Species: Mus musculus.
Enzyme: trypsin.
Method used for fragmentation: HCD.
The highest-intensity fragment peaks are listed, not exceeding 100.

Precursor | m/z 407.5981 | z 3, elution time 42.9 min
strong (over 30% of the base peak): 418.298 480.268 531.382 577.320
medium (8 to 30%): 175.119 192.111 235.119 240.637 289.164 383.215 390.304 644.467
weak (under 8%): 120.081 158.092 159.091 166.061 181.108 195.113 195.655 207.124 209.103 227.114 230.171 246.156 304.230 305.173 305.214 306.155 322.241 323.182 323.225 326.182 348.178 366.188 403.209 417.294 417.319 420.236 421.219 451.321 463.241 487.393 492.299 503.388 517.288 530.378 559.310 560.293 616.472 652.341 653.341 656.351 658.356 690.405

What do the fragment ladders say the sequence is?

Since the precursor at m/z 407.5981 has charge 3+, its neutral mass is 1219.772 Da.

y series read C-terminus first; origin at water plus a proton (19.018):
y1 175.119: +156.101 = R
y2 246.156: +71.037 = A
y3 383.215: +137.059 = H
y4 480.268: +97.053 = P
y5 577.320: +97.052 = P
y6 690.405: +113.085 = L/I
Interval from the last y ion to the full peptide (MH+): 530.37 = tentatively L/I + L/I, after taking off the terminal +304.21

We read the b series from the N-terminus, starting from a proton (1.007):
b1 418.298: +417.291 = L/I with the terminal +304.21
b2 531.382: +113.084 = L/I
b3 644.467: +113.085 = L/I

Result: (tmtpro)-ILIPPHAR, 1219.773 Da (calculated). Telling L from I takes more than these masses.

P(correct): 99%
Assigned peaks:
y1: 175.119
y2: 246.156
y3: 383.215
y3²⁺: 192.111
y4: 480.268
y4²⁺: 240.637
y5: 577.320
y5²⁺: 289.164
y6: 690.405
b1: 418.298
b2: 531.382
b3: 644.467
y1-NH3: 158.092
y3-NH3: 366.188
y4-NH3: 463.241
y5-NH3: 560.293
a1: 390.304
a2: 503.388
a3: 616.472
int HA-CO: 181.108
int PP: 195.113
int PH-CO: 207.124
int HA: 209.103
int PH: 235.119
int PHA: 306.155
int PPHA: 403.209
intact tag: 305.214